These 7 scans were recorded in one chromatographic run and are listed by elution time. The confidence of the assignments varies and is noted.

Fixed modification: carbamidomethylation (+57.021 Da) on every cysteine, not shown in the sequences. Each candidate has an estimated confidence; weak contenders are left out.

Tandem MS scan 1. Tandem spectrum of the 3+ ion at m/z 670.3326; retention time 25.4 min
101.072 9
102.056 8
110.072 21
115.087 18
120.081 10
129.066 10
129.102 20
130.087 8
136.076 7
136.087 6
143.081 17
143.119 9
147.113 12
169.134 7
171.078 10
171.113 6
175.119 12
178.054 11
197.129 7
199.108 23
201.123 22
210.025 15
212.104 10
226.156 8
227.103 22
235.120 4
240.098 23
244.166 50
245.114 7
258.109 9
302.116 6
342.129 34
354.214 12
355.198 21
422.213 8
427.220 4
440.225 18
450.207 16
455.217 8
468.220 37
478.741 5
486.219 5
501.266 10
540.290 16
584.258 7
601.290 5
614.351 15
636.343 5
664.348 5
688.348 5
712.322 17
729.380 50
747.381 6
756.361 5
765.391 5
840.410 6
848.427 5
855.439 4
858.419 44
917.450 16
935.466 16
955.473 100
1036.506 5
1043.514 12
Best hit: AASTHPVTTSTPEDLEQPK [firm, 99%]
Formula: C85H137N23O33
Specificity: one end was not made by the enzyme
Residues whose order the peaks leave open: S3-H5, P6-V7, T9-T11, E16-Q17
What each peak is:
101.072 9 imm. Q
102.056 8 imm. E
110.072 21 imm. H
115.087 18 a2
120.081 10 n/a
129.066 10 n/a
129.102 20 y1-H2O
130.087 8 y1-NH3
136.076 7 n/a
136.087 6 n/a
143.081 17 b2
143.119 9 n/a
147.113 12 y1
169.134 7 internal-PV-CO
171.078 10 n/a
171.113 6 internal-TP-CO
175.119 12 n/a
178.054 11 n/a
197.129 7 internal-PV
199.108 23 internal-TP
201.123 22 internal-VT
210.025 15 n/a
212.104 10 b3-H2O
226.156 8 y2-H2O
227.103 22 internal-PE
235.120 4 internal-HP
240.098 23 internal-EQ-H2O
244.166 50 y2
245.114 7 n/a
258.109 9 internal-EQ
302.116 6 n/a
342.129 34 internal-PED
354.214 12 y3-H2O
355.198 21 y3-NH3
422.213 8 n/a
427.220 4 n/a
440.225 18 a5
450.207 16 b5-H2O
455.217 8 internal-PEDL
468.220 37 b5
478.741 5 n/a
486.219 5 internal-DLEQ
501.266 10 y4
540.290 16 n/a
584.258 7 internal-PEDLE
601.290 5 n/a
614.351 15 y5
636.343 5 a7
664.348 5 b7
688.348 5 n/a
712.322 17 n/a
729.380 50 y6
747.381 6 b8-H2O
756.361 5 n/a
765.391 5 b8
840.410 6 y7-H2O
848.427 5 b9-H2O
855.439 4 n/a
858.419 44 y7
917.450 16 n/a
935.466 16 b10-H2O
955.473 100 y8
1036.506 5 b11-H2O
1043.514 12 n/a

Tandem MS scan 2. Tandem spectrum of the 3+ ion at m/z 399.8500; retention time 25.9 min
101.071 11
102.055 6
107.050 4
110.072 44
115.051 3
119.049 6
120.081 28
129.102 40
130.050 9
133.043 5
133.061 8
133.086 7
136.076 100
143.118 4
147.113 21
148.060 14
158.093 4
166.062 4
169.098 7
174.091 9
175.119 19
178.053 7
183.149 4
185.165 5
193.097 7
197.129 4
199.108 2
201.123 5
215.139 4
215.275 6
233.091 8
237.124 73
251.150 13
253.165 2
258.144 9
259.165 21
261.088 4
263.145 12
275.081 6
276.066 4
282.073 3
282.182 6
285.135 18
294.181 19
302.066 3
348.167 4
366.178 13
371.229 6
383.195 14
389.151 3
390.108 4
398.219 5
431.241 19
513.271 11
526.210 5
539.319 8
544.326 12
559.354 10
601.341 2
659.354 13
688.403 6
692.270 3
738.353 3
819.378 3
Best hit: TYNCDLHFK [good, 95%]
Formula: C53H76N14O16S
Specificity: one end was not made by the enzyme
Residues whose order the peaks leave open: T1-N3
What each peak is:
101.071 11 n/a
102.055 6 n/a
107.050 4 n/a
110.072 44 imm. H
115.051 3 n/a
119.049 6 n/a
120.081 28 imm. F
129.102 40 y1-H2O
130.050 9 n/a
133.043 5 imm. C(cam)
133.061 8 n/a
133.086 7 n/a
136.076 100 imm. Y
143.118 4 n/a
147.113 21 y1
148.060 14 n/a
158.093 4 n/a
166.062 4 n/a
169.098 7 n/a
174.091 9 n/a
175.119 19 n/a
178.053 7 n/a
183.149 4 n/a
185.165 5 n/a
193.097 7 n/a
197.129 4 n/a
199.108 2 n/a
201.123 5 n/a
215.139 4 n/a
215.275 6 n/a
233.091 8 n/a
237.124 73 a2
251.150 13 internal-LH
253.165 2 n/a
258.144 9 n/a
259.165 21 n/a
261.088 4 n/a
263.145 12 n/a
275.081 6 internal-NC
276.066 4 internal-CD
282.073 3 n/a
282.182 6 n/a
285.135 18 internal-HF
294.181 19 y2
302.066 3 n/a
348.167 4 n/a
366.178 13 internal-DLH
371.229 6 n/a
383.195 14 n/a
389.151 3 internal-CDL
390.108 4 internal-NCD
398.219 5 internal-LHF
431.241 19 y3
513.271 11 n/a
526.210 5 internal-CDLH
539.319 8 n/a
544.326 12 y4
559.354 10 n/a
601.341 2 n/a
659.354 13 y5
688.403 6 n/a
692.270 3 n/a
738.353 3 n/a
819.378 3 y6

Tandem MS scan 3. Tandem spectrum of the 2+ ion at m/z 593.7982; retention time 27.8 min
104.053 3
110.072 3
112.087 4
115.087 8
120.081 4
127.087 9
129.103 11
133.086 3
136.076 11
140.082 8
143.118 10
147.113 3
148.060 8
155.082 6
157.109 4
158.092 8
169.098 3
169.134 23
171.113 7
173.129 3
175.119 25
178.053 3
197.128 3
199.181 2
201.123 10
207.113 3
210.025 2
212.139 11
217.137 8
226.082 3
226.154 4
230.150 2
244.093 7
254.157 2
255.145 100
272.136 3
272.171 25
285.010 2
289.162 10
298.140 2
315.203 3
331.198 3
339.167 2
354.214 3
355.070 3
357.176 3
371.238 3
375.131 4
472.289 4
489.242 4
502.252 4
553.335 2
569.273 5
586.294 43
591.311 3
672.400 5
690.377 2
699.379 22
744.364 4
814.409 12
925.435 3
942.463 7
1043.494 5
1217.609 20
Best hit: LMQDLPAENR [firm, 99%]
Formula: C49H83N15O17S
Specificity: one end was not made by the enzyme
Residues whose order the peaks leave open: L1-M2, A7-E8
What each peak is:
104.053 3 imm. M
110.072 3 n/a
112.087 4 imm. R-NH3
115.087 8 n/a
120.081 4 n/a
127.087 9 n/a
129.103 11 n/a
133.086 3 n/a
136.076 11 n/a
140.082 8 n/a
143.118 10 n/a
147.113 3 n/a
148.060 8 n/a
155.082 6 n/a
157.109 4 y1-H2O
158.092 8 y1-NH3
169.098 3 n/a
169.134 23 n/a
171.113 7 n/a
173.129 3 n/a
175.119 25 y1
178.053 3 n/a
197.128 3 n/a
199.181 2 n/a
201.123 10 n/a
207.113 3 n/a
210.025 2 n/a
212.139 11 n/a
217.137 8 a2
226.082 3 n/a
226.154 4 n/a
230.150 2 n/a
244.093 7 n/a
254.157 2 n/a
255.145 100 n/a
272.136 3 y2-NH3
272.171 25 n/a
285.010 2 n/a
289.162 10 y2
298.140 2 internal-PAE
315.203 3 n/a
331.198 3 n/a
339.167 2 n/a
354.214 3 n/a
355.070 3 n/a
357.176 3 internal-QDL
371.238 3 n/a
375.131 4 internal-MQD
472.289 4 n/a
489.242 4 y4
502.252 4 n/a
553.335 2 n/a
569.273 5 y5-NH3
586.294 43 y5
591.311 3 n/a
672.400 5 n/a
690.377 2 n/a
699.379 22 y6
744.364 4 n/a
814.409 12 y7
925.435 3 y8-NH3
942.463 7 y8
1043.494 5 n/a
1217.609 20 n/a

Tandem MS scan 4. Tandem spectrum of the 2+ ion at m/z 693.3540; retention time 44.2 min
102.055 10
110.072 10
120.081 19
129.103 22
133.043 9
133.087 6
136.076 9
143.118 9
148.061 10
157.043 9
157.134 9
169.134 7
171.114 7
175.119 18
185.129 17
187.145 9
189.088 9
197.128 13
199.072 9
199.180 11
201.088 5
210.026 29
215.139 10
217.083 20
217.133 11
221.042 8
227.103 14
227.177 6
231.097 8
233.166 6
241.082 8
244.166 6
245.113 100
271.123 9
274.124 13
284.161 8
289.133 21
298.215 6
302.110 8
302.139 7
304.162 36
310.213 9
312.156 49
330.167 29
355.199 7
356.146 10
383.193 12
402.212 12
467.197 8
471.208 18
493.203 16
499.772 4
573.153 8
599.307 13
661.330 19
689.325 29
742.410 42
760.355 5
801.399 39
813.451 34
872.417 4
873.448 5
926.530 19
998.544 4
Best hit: DTIALLCKPEPE [firm, 99%]
Formula: C60H100N14O21S
Specificity: one end was not made by the enzyme
Residues whose order the peaks leave open: D1-T2, A4-L5, L6-C7, P9-E10
What each peak is:
102.055 10 imm. E
110.072 10 n/a
120.081 19 n/a
129.103 22 n/a
133.043 9 imm. C(cam)
133.087 6 n/a
136.076 9 n/a
143.118 9 n/a
148.061 10 y1
157.043 9 n/a
157.134 9 n/a
169.134 7 n/a
171.114 7 n/a
175.119 18 n/a
185.129 17 n/a
187.145 9 n/a
189.088 9 a2
197.128 13 n/a
199.072 9 b2-H2O
199.180 11 n/a
201.088 5 n/a
210.026 29 n/a
215.139 10 n/a
217.083 20 b2
217.133 11 n/a
221.042 8 n/a
227.103 14 y2-H2O
227.177 6 n/a
231.097 8 n/a
233.166 6 n/a
241.082 8 n/a
244.166 6 n/a
245.113 100 y2
271.123 9 n/a
274.124 13 n/a
284.161 8 n/a
289.133 21 n/a
298.215 6 internal-IAL
302.110 8 n/a
302.139 7 n/a
304.162 36 n/a
310.213 9 n/a
312.156 49 b3-H2O
330.167 29 b3
355.199 7 internal-KPE
356.146 10 y3-H2O
383.193 12 b4-H2O
402.212 12 n/a
467.197 8 n/a
471.208 18 y4
493.203 16 n/a
499.772 4 n/a
573.153 8 n/a
599.307 13 y5
661.330 19 n/a
689.325 29 n/a
742.410 42 n/a
760.355 5 n/a
801.399 39 n/a
813.451 34 n/a
872.417 4 y7
873.448 5 n/a
926.530 19 n/a
998.544 4 n/a

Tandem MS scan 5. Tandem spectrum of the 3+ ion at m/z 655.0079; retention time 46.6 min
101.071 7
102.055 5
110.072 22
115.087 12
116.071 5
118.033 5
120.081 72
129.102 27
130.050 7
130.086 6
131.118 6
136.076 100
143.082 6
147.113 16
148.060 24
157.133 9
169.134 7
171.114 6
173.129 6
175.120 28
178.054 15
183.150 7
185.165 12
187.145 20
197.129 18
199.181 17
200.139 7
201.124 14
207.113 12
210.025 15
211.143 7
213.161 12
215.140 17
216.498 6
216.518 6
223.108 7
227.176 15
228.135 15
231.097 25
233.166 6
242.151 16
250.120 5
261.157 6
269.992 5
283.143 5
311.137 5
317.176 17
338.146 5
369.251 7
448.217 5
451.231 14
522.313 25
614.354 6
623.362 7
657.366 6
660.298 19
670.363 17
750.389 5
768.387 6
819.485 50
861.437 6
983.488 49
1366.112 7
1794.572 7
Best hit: AAVTM[Oxidation]INYYTPVTPHLR [fair, 80%]
What each peak is:
101.071 7 n/a
102.055 5 n/a
110.072 22 imm. H
115.087 12 a2
116.071 5 n/a
118.033 5 n/a
120.081 72 n/a
129.102 27 n/a
130.050 7 n/a
130.086 6 n/a
131.118 6 n/a
136.076 100 imm. Y
143.082 6 b2
147.113 16 n/a
148.060 24 n/a
157.133 9 n/a
169.134 7 n/a
171.114 6 n/a
173.129 6 n/a
175.120 28 y1
178.054 15 n/a
183.150 7 n/a
185.165 12 n/a
187.145 20 n/a
197.129 18 n/a
199.181 17 n/a
200.139 7 n/a
201.124 14 n/a
207.113 12 n/a
210.025 15 n/a
211.143 7 n/a
213.161 12 n/a
215.140 17 n/a
216.498 6 n/a
216.518 6 n/a
223.108 7 n/a
227.176 15 n/a
228.135 15 n/a
231.097 25 n/a
233.166 6 n/a
242.151 16 b3
250.120 5 n/a
261.157 6 n/a
269.992 5 n/a
283.143 5 n/a
311.137 5 n/a
317.176 17 n/a
338.146 5 n/a
369.251 7 n/a
448.217 5 n/a
451.231 14 n/a
522.313 25 y4
614.354 6 n/a
623.362 7 y5
657.366 6 n/a
660.298 19 n/a
670.363 17 n/a
750.389 5 n/a
768.387 6 n/a
819.485 50 y7
861.437 6 y14(2+)
983.488 49 n/a
1366.112 7 n/a
1794.572 7 n/a

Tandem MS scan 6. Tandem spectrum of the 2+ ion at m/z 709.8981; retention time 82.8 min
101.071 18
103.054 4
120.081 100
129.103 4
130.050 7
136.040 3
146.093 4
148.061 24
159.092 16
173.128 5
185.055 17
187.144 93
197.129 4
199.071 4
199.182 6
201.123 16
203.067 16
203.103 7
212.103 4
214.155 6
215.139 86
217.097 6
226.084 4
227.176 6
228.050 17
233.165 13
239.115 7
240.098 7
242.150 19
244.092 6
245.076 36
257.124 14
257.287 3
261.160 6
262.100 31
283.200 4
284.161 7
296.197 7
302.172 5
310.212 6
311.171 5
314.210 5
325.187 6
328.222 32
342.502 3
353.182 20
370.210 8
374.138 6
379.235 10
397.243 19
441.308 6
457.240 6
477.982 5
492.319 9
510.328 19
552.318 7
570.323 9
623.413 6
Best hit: TLILSLQQLFNE [fair, 80%]
What each peak is:
101.071 18 imm. Q
103.054 4 n/a
120.081 100 imm. F
129.103 4 n/a
130.050 7 y1-H2O
136.040 3 n/a
146.093 4 n/a
148.061 24 y1
159.092 16 n/a
173.128 5 internal-LS-CO
185.055 17 n/a
187.144 93 a2
197.129 4 b2-H2O
199.071 4 n/a
199.182 6 internal-LI-CO
201.123 16 internal-LS
203.067 16 n/a
203.103 7 n/a
212.103 4 n/a
214.155 6 internal-LQ-CO
215.139 86 b2
217.097 6 n/a
226.084 4 n/a
227.176 6 internal-LI
228.050 17 n/a
233.165 13 internal-LF-CO
239.115 7 n/a
240.098 7 n/a
242.150 19 internal-LQ
244.092 6 y2-H2O
245.076 36 y2-NH3
257.124 14 internal-QQ
257.287 3 n/a
261.160 6 internal-LF
262.100 31 n/a
283.200 4 n/a
284.161 7 n/a
296.197 7 internal-ILS-H2O
302.172 5 n/a
310.212 6 b3-H2O
311.171 5 n/a
314.210 5 internal-ILS
325.187 6 n/a
328.222 32 b3
342.502 3 n/a
353.182 20 n/a
370.210 8 internal-LQQ
374.138 6 n/a
379.235 10 n/a
397.243 19 n/a
441.308 6 b4
457.240 6 internal-SLQQ
477.982 5 n/a
492.319 9 n/a
510.328 19 b5-H2O
552.318 7 n/a
570.323 9 n/a
623.413 6 b6-H2O

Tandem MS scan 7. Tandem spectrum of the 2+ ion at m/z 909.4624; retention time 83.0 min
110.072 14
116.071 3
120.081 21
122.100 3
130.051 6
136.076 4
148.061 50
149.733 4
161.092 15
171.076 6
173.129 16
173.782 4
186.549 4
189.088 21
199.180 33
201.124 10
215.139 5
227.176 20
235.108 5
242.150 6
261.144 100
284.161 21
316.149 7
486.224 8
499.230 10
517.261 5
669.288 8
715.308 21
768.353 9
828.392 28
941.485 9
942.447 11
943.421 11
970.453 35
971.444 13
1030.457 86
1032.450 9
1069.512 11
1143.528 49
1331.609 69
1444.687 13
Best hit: TSISDLSEHVFDLILE [good, 90%]
Formula: C81H128N18O29
Specificity: one end was not made by the enzyme
Residues whose order the peaks leave open: T1-S2, I3-H9, F11-D12
What each peak is:
110.072 14 imm. H
116.071 3 n/a
120.081 21 imm. F
122.100 3 n/a
130.051 6 y1-H2O
136.076 4 n/a
148.061 50 y1
149.733 4 n/a
161.092 15 a2
171.076 6 b2-H2O
173.129 16 internal-SI-CO
173.782 4 n/a
186.549 4 n/a
189.088 21 b2
199.180 33 internal-LI-CO
201.124 10 internal-SI
215.139 5 n/a
227.176 20 internal-LI
235.108 5 n/a
242.150 6 n/a
261.144 100 y2
284.161 21 b3-H2O
316.149 7 internal-ISD
486.224 8 b5-H2O
499.230 10 internal-HVFD
517.261 5 n/a
669.288 8 n/a
715.308 21 n/a
768.353 9 n/a
828.392 28 n/a
941.485 9 n/a
942.447 11 a9
943.421 11 n/a
970.453 35 b9
971.444 13 n/a
1030.457 86 n/a
1032.450 9 n/a
1069.512 11 b10
1143.528 49 n/a
1331.609 69 b12
1444.687 13 b13

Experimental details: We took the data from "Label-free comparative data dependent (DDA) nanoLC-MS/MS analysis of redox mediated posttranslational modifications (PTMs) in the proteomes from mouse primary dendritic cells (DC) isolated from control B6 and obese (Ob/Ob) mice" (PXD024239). Organism of origin: Mus musculus. Proteolysis: trypsin. Run on Q Exactive HF.